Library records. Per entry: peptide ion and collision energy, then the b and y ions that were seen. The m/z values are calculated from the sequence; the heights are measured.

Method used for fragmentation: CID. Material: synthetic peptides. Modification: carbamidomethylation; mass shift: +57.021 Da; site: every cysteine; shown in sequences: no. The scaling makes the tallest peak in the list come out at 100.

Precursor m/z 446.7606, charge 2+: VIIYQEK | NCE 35
<pre>
147.113 (1%) y1
213.160 (31%) b2
276.155 (1%) y2
326.244 (5%) b3
340.684 (3%) y5^2
397.226 (1%) y6^2
404.214 (2%) y3
489.307 (1%) b4
567.277 (15%) y4
617.366 (1%) b5
680.361 (100%) y5
746.408 (1%) b6
793.445 (2%) y6
</pre>

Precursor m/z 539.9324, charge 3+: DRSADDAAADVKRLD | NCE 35
<pre>
247.129 (2%) y2
266.166 (2%) y4^2
272.135 (2%) b2
273.119 (1%) b5^2
315.700 (82%) y5^2
330.633 (2%) b6^2
359.167 (1%) b3
366.151 (12%) b7^2
373.214 (18%) y6^2
401.670 (18%) b8^2
403.230 (24%) y3
408.732 (38%) y7^2
430.204 (6%) b4
437.188 (8%) b9^2
444.251 (22%) y8^2
479.769 (58%) y9^2
494.702 (5%) b10^2
531.325 (51%) y4
544.236 (1%) b11^2
545.231 (11%) b5
594.796 (3%) y11^2
630.315 (100%) y12^2
630.393 (100%) y5
660.258 (44%) b6
673.831 (13%) y13^2
686.334 (5%) b13^2
731.295 (51%) b7
745.420 (49%) y6
802.333 (44%) b8
816.457 (31%) y7
873.370 (14%) b9
887.495 (7%) y8
958.532 (1%) y9
988.397 (37%) b10
1073.559 (1%) y10
1087.465 (4%) b11
1188.585 (1%) y11
1215.560 (1%) b12
1346.655 (1%) y13
</pre>

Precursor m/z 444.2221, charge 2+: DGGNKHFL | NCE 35
<pre>
132.102 (2%) y1
173.056 (2%) b2
230.077 (1%) b3
279.170 (24%) y2
305.141 (8%) b6^2
344.120 (3%) b4
358.198 (5%) y6^2
378.675 (58%) b7^2
386.709 (100%) y7^2
416.229 (10%) y3
472.215 (2%) b5
544.324 (2%) y4
609.274 (17%) b6
658.367 (3%) y5
715.389 (2%) y6
756.342 (6%) b7
772.410 (1%) y7
</pre>

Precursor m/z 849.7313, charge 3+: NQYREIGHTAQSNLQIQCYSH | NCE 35
<pre>
243.109 (3%) y2
346.162 (1%) b5^2
347.634 (1%) y5^2
404.176 (1%) y6^2
406.172 (12%) y3
431.214 (1%) b7^2
468.206 (2%) y7^2
499.744 (28%) b8^2
550.268 (27%) b9^2
562.273 (10%) b4
566.203 (32%) y4
581.769 (1%) y9^2
585.786 (26%) b10^2
625.285 (2%) y10^2
649.815 (62%) b11^2
689.314 (5%) y11^2
691.316 (17%) b5
693.331 (19%) b12^2
694.261 (38%) y5
724.833 (5%) y12^2
750.353 (60%) b13^2
775.357 (9%) y13^2
804.400 (44%) b6
806.895 (59%) b14^2
807.345 (100%) y6
843.886 (1%) y14^2
861.421 (42%) b7
872.397 (17%) y15^2
928.939 (12%) y16^2
935.404 (34%) y7
993.460 (5%) y17^2
998.480 (34%) b8
1048.488 (28%) y8
1099.528 (13%) b9
1162.531 (23%) y9
1170.565 (13%) b10
1217.072 (1%) y20^2
1249.563 (44%) y10
1298.624 (4%) b11
1377.622 (13%) y11
1385.656 (1%) b12
1448.659 (14%) y12
1499.699 (1%) b13
1549.706 (8%) y13
1612.783 (2%) b14
</pre>

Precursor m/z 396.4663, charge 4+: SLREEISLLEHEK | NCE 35
<pre>
138.410 (1%) y3^3
147.113 (1%) y1
179.116 (1%) b3^2
181.424 (1%) y4^3
201.123 (11%) b2
207.111 (1%) y3^2
219.118 (1%) y5^3
243.637 (2%) b4^2
271.632 (1%) y4^2
276.155 (2%) y2
285.824 (5%) y7^3
308.158 (7%) b5^2
323.519 (6%) y8^3
328.174 (9%) y5^2
357.224 (2%) b3
364.701 (10%) b6^2
384.716 (8%) y6^2
408.217 (1%) b7^2
413.214 (3%) y3
428.232 (80%) y7^2
461.581 (100%) y11^3
464.759 (3%) b8^2
479.584 (3%) b12^3
484.774 (15%) y8^2
486.267 (2%) b4
499.275 (19%) y12^3
521.301 (1%) b9^2
542.257 (7%) y4
549.295 (3%) y9^2
613.817 (1%) y10^2
615.310 (16%) b5
654.351 (1%) b11^2
655.341 (11%) y5
728.394 (3%) b6
748.409 (1%) y12^2
768.425 (1%) y6
815.426 (1%) b7
855.457 (1%) y7
928.510 (1%) b8
968.541 (1%) y8
</pre>

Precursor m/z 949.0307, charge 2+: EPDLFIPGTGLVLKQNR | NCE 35
<pre>
289.162 (1%) y2
417.220 (2%) y3
455.214 (1%) b4
464.290 (1%) y8^2
543.325 (1%) y10^2
545.315 (3%) y4
591.851 (12%) y11^2
602.282 (7%) b5
648.393 (7%) y12^2
658.399 (4%) y5
715.366 (11%) b6
721.928 (4%) y13^2
757.468 (4%) y6
778.470 (13%) y14^2
812.419 (2%) b7
835.983 (15%) y15^2
869.440 (4%) b8
870.552 (4%) y7
884.509 (43%) y16^2
927.573 (31%) y8
970.488 (3%) b9
1027.510 (1%) b10
1028.621 (3%) y9
1085.643 (5%) y10
1140.594 (3%) b11
1182.695 (100%) y11
1239.662 (2%) b12
1295.779 (11%) y12
1352.746 (1%) b13
1442.848 (4%) y13
1480.841 (2%) b14
1555.932 (3%) y14
1608.900 (1%) b15
1670.959 (1%) y15
1722.943 (3%) b16
1768.012 (1%) y16
</pre>

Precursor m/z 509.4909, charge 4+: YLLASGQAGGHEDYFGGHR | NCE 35
<pre>
156.593 (1%) y2^2
175.119 (1%) y1
185.103 (9%) y3^2
191.768 (1%) y5^3
213.614 (2%) y4^2
246.122 (1%) y6^3
277.155 (100%) b2
284.465 (1%) y7^3
287.148 (4%) y5^2
312.178 (1%) y2
327.479 (1%) y8^3
368.680 (15%) y6^2
369.199 (15%) y3
373.165 (3%) y9^3
390.239 (25%) b3
392.172 (2%) y10^3
411.179 (3%) y11^3
426.193 (18%) y7^2
426.221 (18%) y4
434.859 (7%) y12^3
461.276 (14%) b4
477.545 (6%) y13^3
490.715 (6%) y8^2
496.552 (34%) y14^3
525.563 (75%) y15^3
528.267 (3%) b11^2
548.308 (6%) b5
559.244 (2%) y9^2
573.289 (6%) y5
586.936 (4%) y17^3
592.788 (1%) b12^2
605.329 (1%) b6
616.266 (30%) y11^2
650.302 (13%) b13^2
651.784 (37%) y12^2
715.813 (4%) y13^2
731.833 (10%) b14^2
733.388 (6%) b7
736.353 (3%) y6
744.324 (16%) y14^2
787.840 (82%) y15^2
804.425 (1%) b8
805.368 (1%) b15^2
823.359 (14%) y16^2
833.878 (1%) b16^2
851.379 (1%) y7
862.389 (1%) b17^2
879.901 (1%) y17^2
918.468 (1%) b10
980.422 (1%) y8
1299.596 (1%) b13
1302.561 (1%) y12
</pre>

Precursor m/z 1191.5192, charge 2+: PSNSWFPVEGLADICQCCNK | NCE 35
<pre>
386.167 (3%) b4
421.186 (2%) y3
572.246 (5%) b5
581.217 (5%) y4
641.273 (1%) y10^2
669.784 (1%) y11^2
709.276 (4%) y5
719.315 (14%) b6
734.305 (1%) y12^2
816.367 (2%) b7
832.365 (4%) y14^2
869.306 (25%) y6
905.900 (2%) y15^2
915.436 (7%) b8
982.390 (26%) y7
998.939 (1%) y16^2
1042.455 (2%) y17^2
1044.479 (10%) b9
1097.417 (21%) y8
1099.477 (5%) y18^2
1101.500 (2%) b10
1142.993 (1%) y19^2
1168.454 (20%) y9
1214.584 (3%) b11
1281.538 (4%) y10
1285.621 (6%) b12
1338.560 (35%) y11
1400.648 (13%) b13
1467.603 (20%) y12
1513.732 (7%) b14
1566.671 (3%) y13
1663.724 (100%) y14
1673.763 (2%) b15
1801.821 (2%) b16
1810.792 (22%) y15
1961.852 (1%) b17
1996.871 (2%) y16
</pre>

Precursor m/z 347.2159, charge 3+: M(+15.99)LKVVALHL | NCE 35
<pre>
132.102 (1%) y1
191.626 (1%) y3^2
195.114 (1%) b3^2
227.145 (6%) y4^2
244.649 (1%) b4^2
261.127 (1%) b2
269.161 (2%) y2
276.679 (7%) y5^2
294.183 (11%) b5^2
326.213 (100%) y6^2
329.701 (6%) b6^2
382.245 (10%) y3
386.243 (1%) b7^2
389.222 (3%) b3
390.261 (4%) y7^2
446.803 (4%) y8^2
453.282 (41%) y4
488.290 (13%) b4
552.350 (3%) y5
587.359 (2%) b5
651.419 (1%) y6
658.396 (1%) b6
771.480 (1%) b7
</pre>

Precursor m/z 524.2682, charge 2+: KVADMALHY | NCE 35
<pre>
182.081 (17%) y1
228.171 (6%) b2
252.134 (1%) y4^2
273.141 (2%) b5^2
299.208 (2%) b3
319.140 (27%) y2
365.202 (1%) b7^2
375.168 (1%) y6^2
414.235 (23%) b4
432.224 (7%) y3
433.731 (100%) b8^2
460.221 (3%) y8^2
503.261 (11%) y4
545.275 (4%) b5
616.312 (6%) b6
634.302 (26%) y5
729.396 (49%) b7
749.329 (11%) y6
820.366 (55%) y7
866.455 (25%) b8
919.434 (42%) y8
</pre>

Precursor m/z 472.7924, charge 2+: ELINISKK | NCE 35
<pre>
147.113 (31%) y1
238.166 (7%) y4^2
243.134 (100%) b2
275.208 (13%) y2
295.187 (18%) y5^2
356.218 (33%) b3
362.240 (55%) y3
399.740 (19%) b7^2
408.271 (74%) y7^2
475.324 (1%) y4
583.345 (67%) b5
589.367 (83%) y5
670.377 (10%) b6
702.451 (90%) y6
798.472 (20%) b7
815.535 (22%) y7
</pre>

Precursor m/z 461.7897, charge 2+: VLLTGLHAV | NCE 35
<pre>
189.123 (1%) y2
213.160 (47%) b2
220.137 (1%) y4^2
299.171 (1%) y6^2
326.182 (20%) y3
326.244 (20%) b3
355.713 (11%) y7^2
367.732 (1%) b7^2
403.250 (6%) b8^2
412.255 (2%) y8^2
427.292 (10%) b4
439.266 (8%) y4
484.313 (3%) b5
496.288 (23%) y5
597.336 (52%) y6
597.397 (52%) b6
710.420 (100%) y7
734.456 (2%) b7
805.493 (2%) b8
823.504 (4%) y8
</pre>